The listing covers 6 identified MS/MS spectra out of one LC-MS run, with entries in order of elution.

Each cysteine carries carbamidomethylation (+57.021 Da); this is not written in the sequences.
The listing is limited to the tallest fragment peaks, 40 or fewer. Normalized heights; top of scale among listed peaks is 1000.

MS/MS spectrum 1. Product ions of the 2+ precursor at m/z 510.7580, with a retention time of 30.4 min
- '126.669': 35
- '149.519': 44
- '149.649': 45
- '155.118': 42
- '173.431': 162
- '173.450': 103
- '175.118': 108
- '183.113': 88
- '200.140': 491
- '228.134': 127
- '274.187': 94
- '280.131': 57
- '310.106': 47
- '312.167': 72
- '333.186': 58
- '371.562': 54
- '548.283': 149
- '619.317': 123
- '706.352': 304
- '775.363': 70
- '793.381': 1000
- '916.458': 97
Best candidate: NLSSASQSAR (secure)
Mods: none
Explained intensity: 72%
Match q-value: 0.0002
Residues the ladder does not order: N1-L2, S6-Q7
Interpreted peaks:
793.381 → y8
200.140 → a2
706.352 → y7
548.283 → y5
228.134 → b2
619.317 → y6
175.118 → y1
775.363 → b8
333.186 → y3

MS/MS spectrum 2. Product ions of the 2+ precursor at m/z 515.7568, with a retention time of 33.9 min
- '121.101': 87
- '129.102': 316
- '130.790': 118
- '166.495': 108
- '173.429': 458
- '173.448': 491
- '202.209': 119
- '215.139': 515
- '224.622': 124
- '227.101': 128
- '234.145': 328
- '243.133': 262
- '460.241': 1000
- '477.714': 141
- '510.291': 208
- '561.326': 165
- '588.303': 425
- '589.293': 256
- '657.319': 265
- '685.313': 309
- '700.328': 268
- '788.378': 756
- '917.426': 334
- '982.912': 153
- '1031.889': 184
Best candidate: IEAQEPESK (secure)
Mods: none
Explained intensity: 55%
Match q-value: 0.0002
Residues the ladder does not order: A3-Q4, P6-E7, S8-K9
Interpreted peaks:
460.241 → y4
788.378 → y7
215.139 → a2
917.426 → y8
234.145 → y2
129.102 → y1-H2O
700.328 → y6-NH3
243.133 → b2
589.293 → y5
227.101 → int(EP)

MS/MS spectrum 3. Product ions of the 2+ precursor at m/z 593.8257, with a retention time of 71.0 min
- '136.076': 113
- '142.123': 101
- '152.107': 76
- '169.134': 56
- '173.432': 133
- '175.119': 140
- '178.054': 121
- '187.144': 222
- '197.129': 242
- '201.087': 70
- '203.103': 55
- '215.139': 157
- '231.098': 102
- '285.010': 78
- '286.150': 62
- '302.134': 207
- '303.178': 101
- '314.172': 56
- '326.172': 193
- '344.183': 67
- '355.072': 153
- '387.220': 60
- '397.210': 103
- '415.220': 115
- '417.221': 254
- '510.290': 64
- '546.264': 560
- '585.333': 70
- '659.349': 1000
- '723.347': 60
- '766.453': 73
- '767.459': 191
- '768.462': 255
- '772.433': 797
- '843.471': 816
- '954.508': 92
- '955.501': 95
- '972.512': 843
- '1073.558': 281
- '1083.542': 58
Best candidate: LTEALLENQR (secure)
Mods: none
Explained intensity: 80%
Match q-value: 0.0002
Residues the ladder does not order: none
Interpreted peaks:
659.349 → y5
972.512 → y8
843.471 → y7
772.433 → y6
546.264 → y4
1073.558 → y9
417.221 → y3
197.129 → b2-H2O
187.144 → a2
302.134 → int(TEA)
326.172 → b3-H2O
215.139 → b2
175.119 → y1
415.220 → b4
397.210 → b4-H2O
231.098 → int(TE)
303.178 → y2
954.508 → y8-H2O
201.087 → int(EA)
344.183 → b3
510.290 → b5-H2O
286.150 → y2-NH3
314.172 → int(EAL)
203.103 → int(TE-CO)

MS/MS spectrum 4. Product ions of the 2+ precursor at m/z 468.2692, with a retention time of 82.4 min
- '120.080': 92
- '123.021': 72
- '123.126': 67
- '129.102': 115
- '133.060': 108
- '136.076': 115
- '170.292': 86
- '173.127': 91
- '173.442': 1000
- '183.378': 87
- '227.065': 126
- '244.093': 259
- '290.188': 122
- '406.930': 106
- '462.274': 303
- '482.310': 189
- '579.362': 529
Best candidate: DQLPPLPR (probable)
Mods: none
Explained intensity: 35%
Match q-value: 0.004
Residues the ladder does not order: D1-Q2, P5-R8
Interpreted peaks:
579.362 → y5
244.093 → b2
482.310 → y4
227.065 → b2-NH3
290.188 → y5 2+

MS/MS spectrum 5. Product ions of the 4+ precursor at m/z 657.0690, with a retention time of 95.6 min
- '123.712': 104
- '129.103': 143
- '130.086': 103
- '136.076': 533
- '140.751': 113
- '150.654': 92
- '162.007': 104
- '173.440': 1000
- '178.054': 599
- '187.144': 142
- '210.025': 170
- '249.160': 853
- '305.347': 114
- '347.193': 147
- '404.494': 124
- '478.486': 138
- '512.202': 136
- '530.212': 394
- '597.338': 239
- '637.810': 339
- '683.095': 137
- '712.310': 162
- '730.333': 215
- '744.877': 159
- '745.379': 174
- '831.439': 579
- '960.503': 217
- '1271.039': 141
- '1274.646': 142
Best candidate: YIPSETDLSMTLDAQEPHHLAEK (probable)
Mods: none
Explained intensity: 52%
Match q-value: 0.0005
Residues the ladder does not order: Y1-M10, T11-L12, D13-Q15, P17-H18, H19-L20, A21-K23
Interpreted peaks:
249.160 → a2
831.439 → y7
136.076 → Y immonium
530.212 → int(PSETD)
637.810 → y11 2+
597.338 → y5
960.503 → y8
745.379 → y13 2+ isotope
744.877 → y13 2+
347.193 → y3
129.103 → y1-H2O
130.086 → y1-NH3

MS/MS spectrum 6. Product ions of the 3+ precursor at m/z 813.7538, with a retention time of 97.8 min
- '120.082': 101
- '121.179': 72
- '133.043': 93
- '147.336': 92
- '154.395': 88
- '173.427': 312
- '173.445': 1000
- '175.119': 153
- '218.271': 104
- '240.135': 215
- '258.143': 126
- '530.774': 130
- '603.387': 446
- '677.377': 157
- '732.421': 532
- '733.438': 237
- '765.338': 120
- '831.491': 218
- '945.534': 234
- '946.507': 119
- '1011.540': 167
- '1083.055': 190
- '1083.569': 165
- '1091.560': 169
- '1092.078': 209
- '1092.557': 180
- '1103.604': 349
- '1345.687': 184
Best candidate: GSLCGLQQHLNQGTNVETITLR (probable)
Mods: only the fixed ones
Explained intensity: 50%
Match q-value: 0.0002
Residues the ladder does not order: G1-L3, G5-L10, N11-Q12, G13-T14, T18-L21
Interpreted peaks:
732.421 → y6
603.387 → y5
1103.604 → y10
945.534 → y8
831.491 → y7
240.135 → b3-H2O
1083.055 → y19-NH3 2+
1345.687 → y12
1091.560 → y19 2+
1011.540 → y18 2+
175.119 → y1
258.143 → b3
133.043 → C(cam) immonium

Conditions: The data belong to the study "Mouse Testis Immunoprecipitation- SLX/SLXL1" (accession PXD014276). Taxon: Mus musculus. Sample details: material: testis lysate; treatment: SLX/SLXL1 antibody immunoprecipitation. The proteins underwent trypsin digestion. For these spectra the fragmentation method was HCD.